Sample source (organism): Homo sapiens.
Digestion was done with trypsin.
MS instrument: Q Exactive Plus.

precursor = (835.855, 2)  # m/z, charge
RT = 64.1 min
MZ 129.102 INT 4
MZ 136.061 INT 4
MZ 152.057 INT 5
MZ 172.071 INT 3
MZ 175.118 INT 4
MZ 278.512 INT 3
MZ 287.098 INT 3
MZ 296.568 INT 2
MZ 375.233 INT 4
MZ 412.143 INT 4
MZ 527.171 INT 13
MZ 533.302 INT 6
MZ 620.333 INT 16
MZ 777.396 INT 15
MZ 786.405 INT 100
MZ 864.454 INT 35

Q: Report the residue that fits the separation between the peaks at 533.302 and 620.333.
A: Gap 87.031: serine (S), residue mass 87.032.

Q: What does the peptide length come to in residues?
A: Length: 15 residues.

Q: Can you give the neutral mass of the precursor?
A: (m/z − 1.00728) × 2 = 1669.695 Da.

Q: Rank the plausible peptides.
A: (-17.03)-QENGDLS(+79.97)PFSGTSLR
Probability correct: 99%

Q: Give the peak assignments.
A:
- 175.118: y1
- 375.233: y3
- 533.302: y5
- 620.333: y6
- 864.454: y8
- 412.143: b4
- 527.171: b5
- 287.098: NGD internal

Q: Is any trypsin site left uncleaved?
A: It has none.